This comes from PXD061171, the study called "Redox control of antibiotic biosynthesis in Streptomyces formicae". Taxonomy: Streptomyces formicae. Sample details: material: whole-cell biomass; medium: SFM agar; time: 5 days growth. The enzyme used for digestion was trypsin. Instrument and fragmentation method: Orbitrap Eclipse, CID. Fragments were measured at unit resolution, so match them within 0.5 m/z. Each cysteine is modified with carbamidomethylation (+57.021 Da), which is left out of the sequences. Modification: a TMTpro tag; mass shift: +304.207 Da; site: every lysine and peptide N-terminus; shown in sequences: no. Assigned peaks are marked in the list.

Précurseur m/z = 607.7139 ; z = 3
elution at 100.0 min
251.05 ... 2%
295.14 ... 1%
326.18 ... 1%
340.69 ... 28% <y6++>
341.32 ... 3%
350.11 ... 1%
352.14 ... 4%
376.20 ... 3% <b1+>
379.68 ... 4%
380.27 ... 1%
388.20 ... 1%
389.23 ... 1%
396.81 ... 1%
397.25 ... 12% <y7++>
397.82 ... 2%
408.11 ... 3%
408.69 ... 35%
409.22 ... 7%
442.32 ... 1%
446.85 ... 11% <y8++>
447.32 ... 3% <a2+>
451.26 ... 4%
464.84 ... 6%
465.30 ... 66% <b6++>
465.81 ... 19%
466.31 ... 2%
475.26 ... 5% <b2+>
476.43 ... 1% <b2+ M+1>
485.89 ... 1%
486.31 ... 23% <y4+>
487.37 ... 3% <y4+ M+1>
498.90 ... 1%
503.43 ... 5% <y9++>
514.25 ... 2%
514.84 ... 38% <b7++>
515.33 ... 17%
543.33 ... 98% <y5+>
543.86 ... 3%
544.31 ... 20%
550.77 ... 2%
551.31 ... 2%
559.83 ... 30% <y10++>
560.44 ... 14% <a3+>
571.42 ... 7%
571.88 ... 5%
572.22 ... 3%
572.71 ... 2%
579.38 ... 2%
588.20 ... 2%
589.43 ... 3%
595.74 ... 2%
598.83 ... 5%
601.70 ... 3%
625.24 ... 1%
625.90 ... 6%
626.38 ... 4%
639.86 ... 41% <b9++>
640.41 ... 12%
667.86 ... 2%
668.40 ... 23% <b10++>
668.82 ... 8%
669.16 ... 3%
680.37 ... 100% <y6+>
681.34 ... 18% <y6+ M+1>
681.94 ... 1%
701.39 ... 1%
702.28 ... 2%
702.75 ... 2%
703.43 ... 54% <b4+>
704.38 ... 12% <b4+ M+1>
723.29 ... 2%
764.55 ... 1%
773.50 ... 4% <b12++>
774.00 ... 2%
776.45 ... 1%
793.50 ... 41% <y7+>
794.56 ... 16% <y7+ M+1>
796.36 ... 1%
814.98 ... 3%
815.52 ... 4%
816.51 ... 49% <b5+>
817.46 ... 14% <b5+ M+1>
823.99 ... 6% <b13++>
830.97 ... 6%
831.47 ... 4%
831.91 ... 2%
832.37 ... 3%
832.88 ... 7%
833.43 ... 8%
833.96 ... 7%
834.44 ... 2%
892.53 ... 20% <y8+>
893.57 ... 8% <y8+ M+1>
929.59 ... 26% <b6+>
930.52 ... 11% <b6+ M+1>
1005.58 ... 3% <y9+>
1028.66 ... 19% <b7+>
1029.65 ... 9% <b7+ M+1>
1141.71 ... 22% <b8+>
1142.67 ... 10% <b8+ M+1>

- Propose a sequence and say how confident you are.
  1. AVLDLLVLHGPLTR [very high]

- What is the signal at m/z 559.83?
  m/z 559.83 corresponds to y10++, i.e. the last 10 residues (LLVLHGPLTR), charge 2+.

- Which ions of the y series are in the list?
  y4, y5, y6, y7, y8, y9 and y10.